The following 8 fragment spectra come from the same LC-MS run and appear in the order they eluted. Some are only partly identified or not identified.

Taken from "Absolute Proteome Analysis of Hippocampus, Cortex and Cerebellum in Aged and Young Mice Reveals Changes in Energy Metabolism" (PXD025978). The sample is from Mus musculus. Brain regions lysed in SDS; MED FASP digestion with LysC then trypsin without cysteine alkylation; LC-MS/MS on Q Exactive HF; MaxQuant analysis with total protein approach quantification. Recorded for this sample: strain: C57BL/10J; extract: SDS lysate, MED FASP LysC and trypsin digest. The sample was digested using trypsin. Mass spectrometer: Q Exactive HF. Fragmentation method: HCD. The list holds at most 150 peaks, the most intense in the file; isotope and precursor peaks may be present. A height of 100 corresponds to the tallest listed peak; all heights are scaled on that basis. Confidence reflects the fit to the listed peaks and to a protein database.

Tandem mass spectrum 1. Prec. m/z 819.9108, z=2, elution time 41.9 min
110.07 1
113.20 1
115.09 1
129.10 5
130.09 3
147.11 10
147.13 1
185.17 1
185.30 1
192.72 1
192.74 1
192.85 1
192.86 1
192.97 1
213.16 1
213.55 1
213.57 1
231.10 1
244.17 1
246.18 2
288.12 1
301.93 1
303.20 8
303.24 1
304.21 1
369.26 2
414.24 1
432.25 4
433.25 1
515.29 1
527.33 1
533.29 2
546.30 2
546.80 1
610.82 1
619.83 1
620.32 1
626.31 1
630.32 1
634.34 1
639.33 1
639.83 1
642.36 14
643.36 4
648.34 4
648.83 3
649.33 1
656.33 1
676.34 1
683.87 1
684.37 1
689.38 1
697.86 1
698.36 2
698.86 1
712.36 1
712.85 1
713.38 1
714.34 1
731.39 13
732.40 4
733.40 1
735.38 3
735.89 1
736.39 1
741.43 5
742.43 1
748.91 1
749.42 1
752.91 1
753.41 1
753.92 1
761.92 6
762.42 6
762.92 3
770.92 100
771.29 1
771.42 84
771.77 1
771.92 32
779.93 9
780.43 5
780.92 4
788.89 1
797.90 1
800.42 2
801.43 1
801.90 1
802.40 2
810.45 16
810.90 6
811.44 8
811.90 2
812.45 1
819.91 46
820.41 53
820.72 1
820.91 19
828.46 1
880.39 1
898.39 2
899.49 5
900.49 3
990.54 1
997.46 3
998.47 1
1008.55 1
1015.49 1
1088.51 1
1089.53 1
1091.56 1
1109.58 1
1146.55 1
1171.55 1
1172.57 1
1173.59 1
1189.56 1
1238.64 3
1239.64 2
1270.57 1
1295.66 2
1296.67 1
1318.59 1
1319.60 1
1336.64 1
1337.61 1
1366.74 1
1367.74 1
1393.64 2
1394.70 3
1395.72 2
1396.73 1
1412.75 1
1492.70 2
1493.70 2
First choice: VIRSADVS[Phospho]PTTEGVK
Conf.: 95%
Other possibilities: none found
PTMs: phosphorylation on S8
Residues the ladder does not order: V1-I2, S4-A5
Ions assigned:
m/z 129.10: y1-H2O
m/z 130.09: y1-NH3
m/z 147.11: y1
m/z 185.17: a2
m/z 213.16: b2
m/z 231.10: int. TE
m/z 246.18: y2
m/z 288.12: int. TEG
m/z 303.20: y3
m/z 304.21: y3 13C
m/z 369.26: b3
m/z 414.24: y4-H2O
m/z 432.25: y4
m/z 433.25: y4 13C
m/z 515.29: y5-H2O
m/z 527.33: b5
m/z 533.29: y5
m/z 619.83: b12-H3PO4++
m/z 634.34: y6
m/z 642.36: b6
m/z 643.36: b6 13C
m/z 648.34: b13-H3PO4++
m/z 648.83: b13-H3PO4++ 13C
m/z 697.86: b14-H3PO4++
m/z 713.38: y7-H2O
m/z 731.39: y7
m/z 732.40: y7 13C
m/z 733.40: y7 13C2
m/z 741.43: b7
m/z 742.43: b7 13C
m/z 770.92: prec-H3PO4++
m/z 771.42: prec-H3PO4++ 13C
m/z 771.92: prec-H3PO4++ 13C2
m/z 800.42: y8-H3PO4
m/z 801.43: y8-H3PO4 13C
m/z 810.45: b8-H3PO4
m/z 810.90: prec-H2O++
m/z 819.91: prec++
m/z 820.41: prec++ 13C
m/z 820.91: prec++ 13C2
m/z 880.39: y8-H2O
m/z 898.39: y8
m/z 899.49: y9-H3PO4
m/z 900.49: y9-H3PO4 13C
m/z 997.46: y9
m/z 998.47: y9 13C
m/z 1008.55: b10-H3PO4
m/z 1088.51: b10-H2O
m/z 1172.57: y12-H3PO4
m/z 1189.56: b11-H2O
m/z 1238.64: b12-H3PO4
m/z 1239.64: b12-H3PO4 13C
m/z 1270.57: y12
m/z 1295.66: b13-H3PO4
m/z 1393.64: b13
m/z 1492.70: b14
m/z 1493.70: b14 13C

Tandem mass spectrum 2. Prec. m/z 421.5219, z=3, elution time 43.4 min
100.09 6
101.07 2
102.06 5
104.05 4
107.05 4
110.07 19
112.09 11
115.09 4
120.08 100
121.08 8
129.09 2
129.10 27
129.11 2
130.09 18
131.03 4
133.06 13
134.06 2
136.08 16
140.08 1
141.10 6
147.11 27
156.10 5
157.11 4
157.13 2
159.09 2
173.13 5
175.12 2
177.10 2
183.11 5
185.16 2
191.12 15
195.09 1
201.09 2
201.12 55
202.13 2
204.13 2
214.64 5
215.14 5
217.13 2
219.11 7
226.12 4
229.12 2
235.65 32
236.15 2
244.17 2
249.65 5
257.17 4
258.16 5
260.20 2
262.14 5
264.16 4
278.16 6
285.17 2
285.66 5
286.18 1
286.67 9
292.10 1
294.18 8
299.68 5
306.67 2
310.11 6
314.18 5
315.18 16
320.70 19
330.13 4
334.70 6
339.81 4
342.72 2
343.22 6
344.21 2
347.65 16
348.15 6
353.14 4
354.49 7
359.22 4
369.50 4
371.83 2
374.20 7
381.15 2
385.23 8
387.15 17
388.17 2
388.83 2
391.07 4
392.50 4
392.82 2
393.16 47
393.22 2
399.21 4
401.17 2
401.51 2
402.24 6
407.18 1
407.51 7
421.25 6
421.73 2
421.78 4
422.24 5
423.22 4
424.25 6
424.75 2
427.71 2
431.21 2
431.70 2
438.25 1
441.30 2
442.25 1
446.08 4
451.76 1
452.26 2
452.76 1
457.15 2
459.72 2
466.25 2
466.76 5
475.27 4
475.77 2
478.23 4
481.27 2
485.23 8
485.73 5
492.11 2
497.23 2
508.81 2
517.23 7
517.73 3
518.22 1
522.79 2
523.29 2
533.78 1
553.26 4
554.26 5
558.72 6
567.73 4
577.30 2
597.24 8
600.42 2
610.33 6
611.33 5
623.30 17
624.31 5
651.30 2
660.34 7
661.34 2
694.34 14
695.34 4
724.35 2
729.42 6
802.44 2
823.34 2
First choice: DIDGHM[Oxidation]VCLDK with an M+1 precursor
Conf.: 70%
Other possibilities: none found
Ions assigned:
m/z 104.05: immonium M
m/z 110.07: immonium H
m/z 129.10: y1-H2O
m/z 130.09: y1-NH3
m/z 147.11: y1
m/z 201.12: a2
m/z 202.13: a2 13C
m/z 229.12: b2
m/z 262.14: y2
m/z 399.21: y7-CH4SO++
m/z 401.17: b4
m/z 427.71: y8-CH4SO++
m/z 431.21: y7++
m/z 459.72: y8++
m/z 478.23: y4
m/z 485.23: y9-CH4SO++
m/z 485.73: y9-CH4SO++ 13C
m/z 517.23: y9++
m/z 517.73: y9++ 13C
m/z 577.30: y5
m/z 660.34: y6-CH4SO
m/z 661.34: y6-CH4SO 13C
m/z 724.35: y6
m/z 823.34: b8-CH4SO

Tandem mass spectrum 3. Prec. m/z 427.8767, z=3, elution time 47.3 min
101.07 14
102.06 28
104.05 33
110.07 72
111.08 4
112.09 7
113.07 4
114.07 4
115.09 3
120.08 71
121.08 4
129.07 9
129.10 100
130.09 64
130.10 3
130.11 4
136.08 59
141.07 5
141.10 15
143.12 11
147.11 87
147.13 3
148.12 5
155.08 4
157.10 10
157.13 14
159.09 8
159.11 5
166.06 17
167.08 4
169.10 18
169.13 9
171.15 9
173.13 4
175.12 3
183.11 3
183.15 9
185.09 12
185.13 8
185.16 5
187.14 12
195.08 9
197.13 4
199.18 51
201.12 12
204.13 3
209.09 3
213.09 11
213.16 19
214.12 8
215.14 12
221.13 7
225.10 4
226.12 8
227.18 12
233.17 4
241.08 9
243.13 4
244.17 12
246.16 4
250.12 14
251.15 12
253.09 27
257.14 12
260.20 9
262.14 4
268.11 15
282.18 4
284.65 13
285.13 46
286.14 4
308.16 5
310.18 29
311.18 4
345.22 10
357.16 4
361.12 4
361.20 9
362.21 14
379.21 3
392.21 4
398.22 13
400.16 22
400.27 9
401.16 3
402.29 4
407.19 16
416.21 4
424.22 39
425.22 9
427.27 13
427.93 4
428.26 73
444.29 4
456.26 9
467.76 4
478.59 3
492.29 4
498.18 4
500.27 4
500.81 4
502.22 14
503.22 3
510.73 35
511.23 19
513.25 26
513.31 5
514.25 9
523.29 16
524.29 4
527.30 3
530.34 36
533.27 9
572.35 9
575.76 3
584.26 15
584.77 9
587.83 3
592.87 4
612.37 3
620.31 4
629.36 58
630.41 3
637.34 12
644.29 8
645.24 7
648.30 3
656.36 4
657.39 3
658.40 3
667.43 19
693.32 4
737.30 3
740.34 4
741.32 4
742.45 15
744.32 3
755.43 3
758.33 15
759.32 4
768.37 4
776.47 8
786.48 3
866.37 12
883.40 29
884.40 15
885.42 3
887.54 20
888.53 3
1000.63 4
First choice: IFHDMNVNYK with an M+1 precursor
Conf.: 99%
Other possibilities: none found
PTMs: none
Residues the ladder does not order: none
Ions assigned:
m/z 104.05: immonium M
m/z 110.07: immonium H
m/z 111.08: immonium H 13C
m/z 120.08: immonium F
m/z 121.08: immonium F 13C
m/z 129.10: y1-H2O
m/z 130.09: y1-NH3
m/z 130.11: y1-H2O 13C
m/z 136.08: immonium Y
m/z 147.11: y1
m/z 148.12: y1 13C
m/z 214.12: int. NV
m/z 225.10: int. HD-CO
m/z 233.17: a2
m/z 253.09: int. HD
m/z 285.13: int. FH
m/z 286.14: int. FH 13C
m/z 310.18: y2
m/z 311.18: y2 13C
m/z 361.12: int. DMN
m/z 398.22: b3
m/z 400.16: int. FHD
m/z 401.16: int. FHD 13C
m/z 407.19: y3-NH3
m/z 424.22: y3
m/z 425.22: y3 13C
m/z 498.18: int. HDMN
m/z 502.22: y8-NH3++
m/z 510.73: y8++
m/z 511.23: y8++ 13C
m/z 513.25: b4
m/z 514.25: b4 13C
m/z 523.29: y4
m/z 524.29: y4 13C
m/z 584.26: y9++
m/z 584.77: y9++ 13C
m/z 620.31: y5-NH3
m/z 637.34: y5
m/z 644.29: b5
m/z 758.33: b6
m/z 768.37: y6
m/z 866.37: y7-NH3
m/z 883.40: y7
m/z 884.40: y7 13C

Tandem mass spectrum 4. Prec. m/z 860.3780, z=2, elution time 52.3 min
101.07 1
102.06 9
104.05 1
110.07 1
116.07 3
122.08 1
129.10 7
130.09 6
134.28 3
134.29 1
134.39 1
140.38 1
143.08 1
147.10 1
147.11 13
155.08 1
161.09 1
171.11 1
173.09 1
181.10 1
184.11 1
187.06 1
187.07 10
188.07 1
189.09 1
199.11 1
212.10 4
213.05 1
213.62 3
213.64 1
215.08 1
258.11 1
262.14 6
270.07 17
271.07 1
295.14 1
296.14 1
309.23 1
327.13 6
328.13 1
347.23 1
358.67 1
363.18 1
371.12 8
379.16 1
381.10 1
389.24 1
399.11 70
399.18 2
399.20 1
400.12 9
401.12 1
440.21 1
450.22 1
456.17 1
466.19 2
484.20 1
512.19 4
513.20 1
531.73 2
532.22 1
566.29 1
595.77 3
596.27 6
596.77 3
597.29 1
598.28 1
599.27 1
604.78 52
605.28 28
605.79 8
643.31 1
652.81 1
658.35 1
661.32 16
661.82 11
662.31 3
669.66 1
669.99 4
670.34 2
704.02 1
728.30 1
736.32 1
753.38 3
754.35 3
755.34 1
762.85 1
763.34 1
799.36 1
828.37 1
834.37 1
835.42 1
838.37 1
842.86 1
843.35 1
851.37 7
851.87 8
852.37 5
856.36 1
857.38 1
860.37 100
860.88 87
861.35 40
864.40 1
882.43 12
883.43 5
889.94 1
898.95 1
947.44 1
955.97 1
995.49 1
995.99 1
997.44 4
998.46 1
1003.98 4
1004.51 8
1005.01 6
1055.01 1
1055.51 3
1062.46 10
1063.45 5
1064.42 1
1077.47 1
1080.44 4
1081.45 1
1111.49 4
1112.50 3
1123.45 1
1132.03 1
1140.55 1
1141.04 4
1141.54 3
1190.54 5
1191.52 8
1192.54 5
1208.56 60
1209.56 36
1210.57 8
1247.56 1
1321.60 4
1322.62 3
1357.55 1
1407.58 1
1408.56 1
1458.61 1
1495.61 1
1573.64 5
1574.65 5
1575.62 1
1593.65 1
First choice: DN[Ammonia-loss]GELPNDERFSTDK
Conf.: 75%
Other possibilities: none found
Ions assigned:
m/z 102.06: immonium E
m/z 129.10: y1-H2O
m/z 130.09: y1-NH3
m/z 147.11: y1
m/z 161.09: int. ST-CO
m/z 184.11: int. PN-CO
m/z 187.07: int. GE
m/z 188.07: int. GE 13C
m/z 189.09: int. ST
m/z 212.10: int. PN
m/z 213.05: b2
m/z 262.14: y2
m/z 270.07: b3
m/z 271.07: b3 13C
m/z 327.13: int. PND
m/z 328.13: int. PND 13C
m/z 363.18: y3
m/z 371.12: a4
m/z 381.10: b4-H2O
m/z 399.11: b4
m/z 400.12: b4 13C
m/z 401.12: b4 13C2
m/z 440.21: int. LPND
m/z 450.22: y4
m/z 456.17: int. PNDE
m/z 484.20: a5
m/z 512.19: b5
m/z 513.20: b5 13C
m/z 595.77: y10-H2O++
m/z 596.27: y10-NH3++
m/z 596.77: y10-NH3++ 13C
m/z 597.29: y5
m/z 604.78: y10++
m/z 605.28: y10++ 13C
m/z 605.79: y10++ 13C2
m/z 652.81: y11-NH3++
m/z 661.32: y11++
m/z 661.82: y11++ 13C
m/z 753.38: y6
m/z 754.35: y13++
m/z 851.37: prec-H2O++
m/z 851.87: prec-NH3++
m/z 852.37: prec-NH3++ 13C
m/z 882.43: y7
m/z 883.43: y7 13C
m/z 997.44: y8
m/z 998.46: y8 13C
m/z 1111.49: y9
m/z 1123.45: b10
m/z 1190.54: y10-H2O
m/z 1191.52: y10-NH3
m/z 1192.54: y10-NH3 13C
m/z 1208.56: y10
m/z 1209.56: y10 13C
m/z 1210.57: y10 13C2
m/z 1357.55: b12
m/z 1458.61: b13
m/z 1573.64: b14
m/z 1574.65: b14 13C

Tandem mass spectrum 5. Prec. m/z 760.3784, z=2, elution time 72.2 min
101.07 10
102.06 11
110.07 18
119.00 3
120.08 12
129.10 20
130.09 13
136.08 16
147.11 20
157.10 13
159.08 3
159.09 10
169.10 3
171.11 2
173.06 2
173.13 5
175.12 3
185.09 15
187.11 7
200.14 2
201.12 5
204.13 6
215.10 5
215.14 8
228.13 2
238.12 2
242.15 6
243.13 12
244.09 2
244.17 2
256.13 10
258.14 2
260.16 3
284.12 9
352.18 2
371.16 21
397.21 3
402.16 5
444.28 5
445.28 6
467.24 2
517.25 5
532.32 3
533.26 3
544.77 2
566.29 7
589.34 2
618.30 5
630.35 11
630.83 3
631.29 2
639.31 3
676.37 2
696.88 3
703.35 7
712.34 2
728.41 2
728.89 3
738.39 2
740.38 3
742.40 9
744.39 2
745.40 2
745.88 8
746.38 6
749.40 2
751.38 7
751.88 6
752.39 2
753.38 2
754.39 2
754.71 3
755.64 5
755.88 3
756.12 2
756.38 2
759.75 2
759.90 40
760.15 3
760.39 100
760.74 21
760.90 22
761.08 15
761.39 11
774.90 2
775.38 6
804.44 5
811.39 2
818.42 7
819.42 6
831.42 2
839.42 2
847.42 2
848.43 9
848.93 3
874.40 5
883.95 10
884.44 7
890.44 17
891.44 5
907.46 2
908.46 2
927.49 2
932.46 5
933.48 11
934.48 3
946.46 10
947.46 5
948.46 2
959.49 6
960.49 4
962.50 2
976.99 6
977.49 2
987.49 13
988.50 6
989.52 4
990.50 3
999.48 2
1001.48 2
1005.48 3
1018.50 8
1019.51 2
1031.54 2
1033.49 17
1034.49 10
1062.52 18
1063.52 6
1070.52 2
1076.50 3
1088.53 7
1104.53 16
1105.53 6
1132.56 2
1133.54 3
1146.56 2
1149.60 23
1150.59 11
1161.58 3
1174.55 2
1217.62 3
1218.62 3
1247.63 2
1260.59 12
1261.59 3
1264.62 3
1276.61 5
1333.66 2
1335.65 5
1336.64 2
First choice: SPADPSRYITGDQL
Conf.: 99%
Other possibilities: none found
PTMs: none
Residues the ladder does not order: S1-P2, P5-Y8, G11-D12, Q13-L14
Ions assigned:
m/z 101.07: immonium Q
m/z 136.08: immonium Y
m/z 157.10: a2
m/z 185.09: b2
m/z 228.13: a3
m/z 238.12: b3-H2O
m/z 242.15: y2-H2O
m/z 243.13: y2-NH3
m/z 256.13: b3
m/z 260.16: y2
m/z 284.12: int. PAD
m/z 371.16: b4
m/z 402.16: int. TGDQ
m/z 533.26: y5
m/z 544.77: b10++
m/z 566.29: y10-H2O++
m/z 874.40: b8
m/z 959.49: a9
m/z 960.49: a9 13C
m/z 987.49: b9
m/z 988.50: b9 13C
m/z 1070.52: b10-H2O
m/z 1088.53: b10
m/z 1132.56: y10-NH3
m/z 1149.60: y10
m/z 1260.59: b12
m/z 1261.59: b12 13C
m/z 1264.62: y11
m/z 1335.65: y12
m/z 1336.64: y12 13C

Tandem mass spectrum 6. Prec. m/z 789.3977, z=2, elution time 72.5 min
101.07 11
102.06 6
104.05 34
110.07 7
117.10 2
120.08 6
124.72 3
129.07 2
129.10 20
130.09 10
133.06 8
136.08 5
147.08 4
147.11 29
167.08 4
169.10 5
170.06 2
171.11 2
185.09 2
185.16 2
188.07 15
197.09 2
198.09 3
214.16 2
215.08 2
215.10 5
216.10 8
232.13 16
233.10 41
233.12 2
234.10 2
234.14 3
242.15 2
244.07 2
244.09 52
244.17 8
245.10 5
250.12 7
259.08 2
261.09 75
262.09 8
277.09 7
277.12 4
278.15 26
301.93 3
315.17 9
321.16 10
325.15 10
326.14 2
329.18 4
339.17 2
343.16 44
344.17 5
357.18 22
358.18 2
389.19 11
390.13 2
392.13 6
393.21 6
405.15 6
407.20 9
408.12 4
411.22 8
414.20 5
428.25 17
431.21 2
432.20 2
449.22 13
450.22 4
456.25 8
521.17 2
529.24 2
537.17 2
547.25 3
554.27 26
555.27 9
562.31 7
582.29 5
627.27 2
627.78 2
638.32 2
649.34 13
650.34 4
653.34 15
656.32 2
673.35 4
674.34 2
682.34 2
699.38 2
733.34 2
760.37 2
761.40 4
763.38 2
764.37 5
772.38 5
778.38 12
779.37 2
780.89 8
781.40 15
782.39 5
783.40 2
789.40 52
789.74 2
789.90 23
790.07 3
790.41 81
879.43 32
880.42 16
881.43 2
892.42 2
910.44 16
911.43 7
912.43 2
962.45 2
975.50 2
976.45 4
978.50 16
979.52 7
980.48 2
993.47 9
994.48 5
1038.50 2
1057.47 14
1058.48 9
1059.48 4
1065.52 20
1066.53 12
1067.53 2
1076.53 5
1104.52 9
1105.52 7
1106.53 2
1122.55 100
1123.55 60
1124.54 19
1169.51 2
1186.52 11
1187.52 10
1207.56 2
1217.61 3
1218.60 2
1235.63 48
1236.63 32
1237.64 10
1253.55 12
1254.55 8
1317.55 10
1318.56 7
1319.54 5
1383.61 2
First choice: VN[Deamidated]QIGSVTESLQACK
Conf.: 99%
Other possibilities: none found
PTMs: deamidation on N2
Residues the ladder does not order: V1-N2
Ions assigned:
m/z 101.07: immonium Q
m/z 102.06: immonium E
m/z 129.10: y1-H2O
m/z 130.09: y1-NH3
m/z 147.11: y1
m/z 171.11: int. IG
m/z 197.09: b2-H2O
m/z 214.16: int. QI-CO
m/z 215.10: b2
m/z 216.10: int. N[Deamidated]Q-CO
m/z 233.10: y2-NH3
m/z 234.10: y2-NH3 13C
m/z 242.15: int. QI
m/z 244.09: int. N[Deamidated]Q
m/z 245.10: int. N[Deamidated]Q 13C
m/z 250.12: y2
m/z 315.17: a3
m/z 321.16: y3
m/z 325.15: b3-H2O
m/z 326.14: b3-NH3
m/z 329.18: int. SLQ
m/z 343.16: b3
m/z 344.17: b3 13C
m/z 357.18: int. N[Deamidated]QI
m/z 358.18: int. N[Deamidated]QI 13C
m/z 414.20: int. N[Deamidated]QIG
m/z 428.25: a4
m/z 431.21: y8-H2O++
m/z 449.22: y4
m/z 450.22: y4 13C
m/z 456.25: b4
m/z 562.31: y5
m/z 582.29: b6-H2O
m/z 649.34: y6
m/z 650.34: y6 13C
m/z 673.35: y13-H2O++
m/z 682.34: y13++
m/z 760.37: y7-H2O
m/z 778.38: y7
m/z 879.43: y8
m/z 880.42: y8 13C
m/z 881.43: y8 13C2
m/z 978.50: y9
m/z 1065.52: y10
m/z 1122.55: y11
m/z 1123.55: y11 13C
m/z 1124.54: y11 13C2
m/z 1217.61: y12-H2O
m/z 1218.60: y12-NH3
m/z 1235.63: y12
m/z 1236.63: y12 13C
m/z 1237.64: y12 13C2

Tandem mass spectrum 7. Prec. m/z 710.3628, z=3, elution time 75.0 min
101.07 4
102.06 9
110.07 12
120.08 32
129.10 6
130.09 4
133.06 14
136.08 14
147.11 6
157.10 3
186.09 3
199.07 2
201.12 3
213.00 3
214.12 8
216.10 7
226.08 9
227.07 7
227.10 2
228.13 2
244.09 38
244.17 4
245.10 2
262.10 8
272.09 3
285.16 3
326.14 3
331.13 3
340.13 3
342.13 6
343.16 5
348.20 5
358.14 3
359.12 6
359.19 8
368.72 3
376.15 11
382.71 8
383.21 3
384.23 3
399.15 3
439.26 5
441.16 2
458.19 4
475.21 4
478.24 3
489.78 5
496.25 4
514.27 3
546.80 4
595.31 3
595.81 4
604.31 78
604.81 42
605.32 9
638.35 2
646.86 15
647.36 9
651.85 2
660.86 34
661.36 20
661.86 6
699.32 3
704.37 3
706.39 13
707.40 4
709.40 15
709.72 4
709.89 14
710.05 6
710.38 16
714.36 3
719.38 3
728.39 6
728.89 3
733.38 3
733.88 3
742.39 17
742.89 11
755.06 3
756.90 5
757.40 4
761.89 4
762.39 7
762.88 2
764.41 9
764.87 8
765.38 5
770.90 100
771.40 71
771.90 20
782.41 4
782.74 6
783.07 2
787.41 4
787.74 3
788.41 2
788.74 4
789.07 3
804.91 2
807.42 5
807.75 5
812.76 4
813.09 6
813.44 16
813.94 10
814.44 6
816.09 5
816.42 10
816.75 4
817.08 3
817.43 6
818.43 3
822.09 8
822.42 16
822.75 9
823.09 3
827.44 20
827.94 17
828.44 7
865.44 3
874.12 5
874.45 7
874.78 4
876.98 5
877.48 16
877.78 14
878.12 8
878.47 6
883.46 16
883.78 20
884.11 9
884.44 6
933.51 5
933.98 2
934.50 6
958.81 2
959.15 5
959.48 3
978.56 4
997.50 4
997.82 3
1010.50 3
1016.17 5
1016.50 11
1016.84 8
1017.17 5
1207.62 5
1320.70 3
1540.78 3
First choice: unknown

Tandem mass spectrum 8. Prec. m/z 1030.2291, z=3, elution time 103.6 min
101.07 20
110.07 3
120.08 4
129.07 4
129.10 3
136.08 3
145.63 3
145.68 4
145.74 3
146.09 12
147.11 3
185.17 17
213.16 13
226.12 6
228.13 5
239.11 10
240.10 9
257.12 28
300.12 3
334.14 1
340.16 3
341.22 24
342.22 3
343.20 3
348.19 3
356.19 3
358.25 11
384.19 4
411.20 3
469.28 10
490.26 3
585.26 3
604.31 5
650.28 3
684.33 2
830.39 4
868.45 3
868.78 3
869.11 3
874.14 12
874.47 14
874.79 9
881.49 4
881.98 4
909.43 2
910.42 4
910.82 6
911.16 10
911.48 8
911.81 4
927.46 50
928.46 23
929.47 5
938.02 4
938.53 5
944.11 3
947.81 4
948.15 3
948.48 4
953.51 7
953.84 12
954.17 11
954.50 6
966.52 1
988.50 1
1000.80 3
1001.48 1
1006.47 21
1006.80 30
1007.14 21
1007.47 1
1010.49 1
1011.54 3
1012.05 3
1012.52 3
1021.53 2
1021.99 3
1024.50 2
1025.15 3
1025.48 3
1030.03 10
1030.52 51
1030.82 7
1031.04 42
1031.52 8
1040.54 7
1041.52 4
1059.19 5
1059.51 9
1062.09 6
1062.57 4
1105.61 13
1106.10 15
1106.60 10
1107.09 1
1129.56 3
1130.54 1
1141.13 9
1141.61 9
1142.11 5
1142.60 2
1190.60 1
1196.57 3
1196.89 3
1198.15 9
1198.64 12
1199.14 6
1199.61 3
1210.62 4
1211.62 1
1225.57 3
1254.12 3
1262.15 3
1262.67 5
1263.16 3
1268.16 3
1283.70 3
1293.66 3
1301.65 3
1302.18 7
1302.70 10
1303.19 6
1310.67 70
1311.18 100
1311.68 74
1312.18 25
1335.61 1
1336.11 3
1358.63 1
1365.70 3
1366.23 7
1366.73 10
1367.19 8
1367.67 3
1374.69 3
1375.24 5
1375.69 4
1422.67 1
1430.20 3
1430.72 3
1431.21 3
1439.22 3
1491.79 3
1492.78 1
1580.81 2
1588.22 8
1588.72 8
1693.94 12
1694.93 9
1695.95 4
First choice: LVQQPQNASTFINRPALGILPPENFVD[Dehydrated]K
Conf.: 90%
Other possibilities: none found
PTMs: dehydration on D27
Residues the ladder does not order: L1-V2, P5-Q6, T10-F11, N13-R14, P15-I19, P22-E23, V26-D27
Ions assigned:
m/z 101.07: immonium Q
m/z 120.08: immonium F
m/z 129.10: y1-H2O
m/z 147.11: y1
m/z 185.17: a2
m/z 213.16: b2
m/z 226.12: y2-H2O
m/z 228.13: int. VQ
m/z 257.12: int. QQ
m/z 340.16: int. PQN
m/z 341.22: b3
m/z 342.22: b3 13C
m/z 343.20: y3
m/z 356.19: int. VQQ
m/z 411.20: int. PQNA
m/z 469.28: b4
m/z 490.26: y4
m/z 604.31: y5
m/z 684.33: int. PPENFV
m/z 830.39: y7
m/z 881.49: y16++
m/z 909.43: y8-H2O
m/z 910.42: y8-NH3
m/z 927.46: y8
m/z 928.46: y8 13C
m/z 938.02: y17++
m/z 966.52: b9
m/z 1040.54: y9
m/z 1062.09: y19++
m/z 1105.61: y20++
m/z 1141.13: y21++
m/z 1198.15: y22++
m/z 1198.64: y22++ 13C
m/z 1199.14: y22++ 13C2
m/z 1302.18: y24-NH3++
m/z 1302.70: y24-NH3++ 13C
m/z 1303.19: y24-NH3++ 13C2
m/z 1310.67: y24++
m/z 1311.18: y24++ 13C
m/z 1311.68: y24++ 13C2
m/z 1312.18: y24++ 13C3
m/z 1365.70: y25-H2O++
m/z 1366.23: y25-NH3++
m/z 1366.73: y25-NH3++ 13C
m/z 1491.79: y14
m/z 1580.81: b14-NH3